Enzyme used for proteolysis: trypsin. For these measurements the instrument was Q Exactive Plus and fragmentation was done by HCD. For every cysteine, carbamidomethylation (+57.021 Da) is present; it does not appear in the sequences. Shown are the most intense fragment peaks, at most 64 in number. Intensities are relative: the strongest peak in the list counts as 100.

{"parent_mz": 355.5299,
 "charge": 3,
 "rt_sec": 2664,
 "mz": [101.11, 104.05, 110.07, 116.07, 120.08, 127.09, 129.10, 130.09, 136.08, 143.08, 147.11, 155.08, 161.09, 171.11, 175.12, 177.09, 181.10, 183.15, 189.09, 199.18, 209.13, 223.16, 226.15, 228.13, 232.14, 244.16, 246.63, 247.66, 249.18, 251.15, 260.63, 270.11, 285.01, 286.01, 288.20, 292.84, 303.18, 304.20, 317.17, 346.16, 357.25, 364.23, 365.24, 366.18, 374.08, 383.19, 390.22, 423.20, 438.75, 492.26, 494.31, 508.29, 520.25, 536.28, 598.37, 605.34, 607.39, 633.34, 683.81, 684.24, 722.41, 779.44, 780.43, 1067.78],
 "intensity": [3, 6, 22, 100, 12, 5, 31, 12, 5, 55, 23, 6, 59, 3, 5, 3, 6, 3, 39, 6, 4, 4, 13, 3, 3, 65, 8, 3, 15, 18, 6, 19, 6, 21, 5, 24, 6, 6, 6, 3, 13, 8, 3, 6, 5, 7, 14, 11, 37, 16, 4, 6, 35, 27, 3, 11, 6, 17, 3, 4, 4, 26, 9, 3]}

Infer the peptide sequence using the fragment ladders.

The precursor appears at m/z 355.5299 with charge 3+; its neutral mass is 1063.568 Da.

y-ion ladder, read starting at the C-terminus, from H2O plus a proton (19.018):
y1 147.11: +128.09 = K
y2 244.16: +97.05 = P
y3 357.25: +113.09 = L/I
y4 494.31: +137.06 = H
y5 607.39: +113.08 = L/I
y6 722.41: +115.02 = D
y7 779.44: +57.03 = G
Beyond the last y ion, up to the whole peptide (MH+): 285.14 = a mass that would fit E + R, or V + W

Result: [285.14]GDLHLPK, incomplete where a mass is shown. Each L may be isoleucine.

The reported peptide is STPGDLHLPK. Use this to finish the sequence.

STP weighs 285.132, for the gap of 285.14.
Its calculated mass is 1063.566 Da, and the precursor gives 1063.568.

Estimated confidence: near certain
Ion assignments: 101.11 immonium K; 110.07 immonium H; 129.10 y1-H2O; 130.09 y1-NH3; 147.11 y1; 161.09 a2; 189.09 b2; 226.15 y2-H2O; 244.16 y2; 247.66 y4^2; 270.11 internal-PGD; 292.84 y8^3; 304.20 y5^2; 357.25 y3; 364.23 internal-LHL; 366.18 internal-DLH; 383.19 internal-PGDL; 390.22 y7^2; 423.20 internal-GDLH; 438.75 y8^2; 494.31 y4; 520.25 internal-PGDLH; 607.39 y5; 633.34 internal-PGDLHL; 722.41 y6; 779.44 y7